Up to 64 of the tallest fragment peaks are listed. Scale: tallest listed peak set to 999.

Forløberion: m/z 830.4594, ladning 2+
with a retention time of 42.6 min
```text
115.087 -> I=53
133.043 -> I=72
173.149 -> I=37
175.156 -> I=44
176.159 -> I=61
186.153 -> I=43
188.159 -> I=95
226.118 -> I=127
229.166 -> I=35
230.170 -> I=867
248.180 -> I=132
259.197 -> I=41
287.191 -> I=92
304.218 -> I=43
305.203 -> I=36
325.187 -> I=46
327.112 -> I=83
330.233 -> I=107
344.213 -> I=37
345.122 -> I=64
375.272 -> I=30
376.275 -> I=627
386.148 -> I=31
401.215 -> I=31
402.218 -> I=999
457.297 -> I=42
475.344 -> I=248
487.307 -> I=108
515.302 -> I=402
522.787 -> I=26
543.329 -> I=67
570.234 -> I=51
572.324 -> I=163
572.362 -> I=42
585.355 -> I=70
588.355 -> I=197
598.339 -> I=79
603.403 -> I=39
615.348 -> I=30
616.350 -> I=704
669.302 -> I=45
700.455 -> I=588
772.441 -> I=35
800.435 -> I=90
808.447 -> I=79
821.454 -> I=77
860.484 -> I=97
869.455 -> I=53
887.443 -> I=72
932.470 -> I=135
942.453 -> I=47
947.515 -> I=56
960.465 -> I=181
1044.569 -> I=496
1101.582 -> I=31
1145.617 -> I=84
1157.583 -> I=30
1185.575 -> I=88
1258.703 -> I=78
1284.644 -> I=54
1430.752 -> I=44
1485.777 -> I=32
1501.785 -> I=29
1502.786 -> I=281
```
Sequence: [TMT6plex]-GDLTPSC[Carbamidomethyl]PQVK[TMT6plex] (prob. 0.99)
PTMs: a TMT 6/10/11-plex tag on the N-terminus, carbamidomethylation on C7 and a TMT 6/10/11-plex tag on K11
Monoisotopic mass: 1658.9067 Da
Bond coverage: 10 of 10
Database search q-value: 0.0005
Organism: Oreochromis niloticus
Observed mass: 1658.904 Da
Peaks accounted for:
```text
115.087 -> I=53 [n/a]
133.043 -> I=72 [Imm-C(cam)]
173.149 -> I=37 [n/a]
175.156 -> I=44 [n/a]
176.159 -> I=61 [n/a]
186.153 -> I=43 [n/a]
188.159 -> I=95 [n/a]
226.118 -> I=127 [int(PQ)]
229.166 -> I=35 [n/a]
230.170 -> I=867 [intact tag]
248.180 -> I=132 [n/a]
259.197 -> I=41 [a1]
287.191 -> I=92 [b1]
304.218 -> I=43 [n/a]
305.203 -> I=36 [n/a]
325.187 -> I=46 [int(PQV)]
327.112 -> I=83 [int(PSC[Carbamidomethyl]-H2O)]
330.233 -> I=107 [n/a]
344.213 -> I=37 [n/a]
345.122 -> I=64 [int(PSC[Carbamidomethyl])]
375.272 -> I=30 [n/a]
376.275 -> I=627 [y1]
386.148 -> I=31 [int(C[Carbamidomethyl]PQ)]
401.215 -> I=31 [n/a]
402.218 -> I=999 [b2]
457.297 -> I=42 [n/a]
475.344 -> I=248 [y2]
487.307 -> I=108 [a3]
515.302 -> I=402 [b3]
522.787 -> I=26 [y7++]
543.329 -> I=67 [n/a]
570.234 -> I=51 [int(PSC[Carbamidomethyl]PQ)]
572.324 -> I=163 [n/a]
572.362 -> I=42 [n/a]
585.355 -> I=70 [n/a]
588.355 -> I=197 [a4]
598.339 -> I=79 [b4-H2O]
603.403 -> I=39 [y3]
615.348 -> I=30 [n/a]
616.350 -> I=704 [b4]
669.302 -> I=45 [int(PSC[Carbamidomethyl]PQV)]
700.455 -> I=588 [y4]
772.441 -> I=35 [a6]
800.435 -> I=90 [b6]
808.447 -> I=79 [n/a]
821.454 -> I=77 [p-H2O++]
860.484 -> I=97 [y5]
869.455 -> I=53 [n/a]
887.443 -> I=72 [n/a]
932.470 -> I=135 [a7]
942.453 -> I=47 [b7-H2O]
947.515 -> I=56 [y6]
960.465 -> I=181 [b7]
1044.569 -> I=496 [y7]
1101.582 -> I=31 [n/a]
1145.617 -> I=84 [y8]
1157.583 -> I=30 [a9]
1185.575 -> I=88 [b9]
1258.703 -> I=78 [y9]
1284.644 -> I=54 [b10]
1430.752 -> I=44 [n/a]
1485.777 -> I=32 [n/a]
1501.785 -> I=29 [n/a]
1502.786 -> I=281 [n/a]
```

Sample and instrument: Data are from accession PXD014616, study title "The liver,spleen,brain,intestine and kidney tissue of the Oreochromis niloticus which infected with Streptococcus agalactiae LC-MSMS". The origin of the sample is Oreochromis niloticus niloticus. Tissue lysis in urea/SDS, reduction, alkylation, trypsin digestion, TMT labelling, pooling, high-pH reversed-phase fractionation, then nanoLC C18 with Q Exactive MS/MS (m/z 350-1300). Conditions of this sample: fraction: 10. Digestion protease: trypsin. Measured on Q Exactive (HCD).